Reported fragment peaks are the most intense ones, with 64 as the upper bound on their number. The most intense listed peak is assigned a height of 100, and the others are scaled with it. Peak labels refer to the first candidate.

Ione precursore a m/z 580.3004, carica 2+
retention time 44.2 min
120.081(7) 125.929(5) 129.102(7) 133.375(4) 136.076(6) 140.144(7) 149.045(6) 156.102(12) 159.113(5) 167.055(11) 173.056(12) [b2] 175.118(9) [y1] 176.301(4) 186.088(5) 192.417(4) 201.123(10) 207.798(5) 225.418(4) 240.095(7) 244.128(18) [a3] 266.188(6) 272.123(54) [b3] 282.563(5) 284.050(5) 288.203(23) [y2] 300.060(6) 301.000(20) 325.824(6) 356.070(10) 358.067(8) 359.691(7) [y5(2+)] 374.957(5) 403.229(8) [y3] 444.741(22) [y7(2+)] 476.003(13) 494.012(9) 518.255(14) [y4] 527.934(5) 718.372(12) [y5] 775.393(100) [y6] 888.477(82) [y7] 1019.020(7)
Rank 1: DGVLGK[Lactyl]DDLR
Chance of being right: 90%
Mods: lactylation on K6
Elemental formula: C48H82N14O19
Precursor error: -1.6 ppm
Intensity explained: 63%
Backbone bonds with an ion: 8 of 9
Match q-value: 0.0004
Observed mass: 1158.586 Da

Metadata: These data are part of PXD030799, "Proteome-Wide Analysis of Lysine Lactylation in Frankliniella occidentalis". Sample origin: Frankliniella sp. BIOUG14947-G11. Sample conditions: material: whole insect; extract: anti-lactyllysine immunoaffinity enrichment. Protein digestion was performed with trypsin. The measurements used Q Exactive HF as the mass spectrometer and HCD for fragmentation.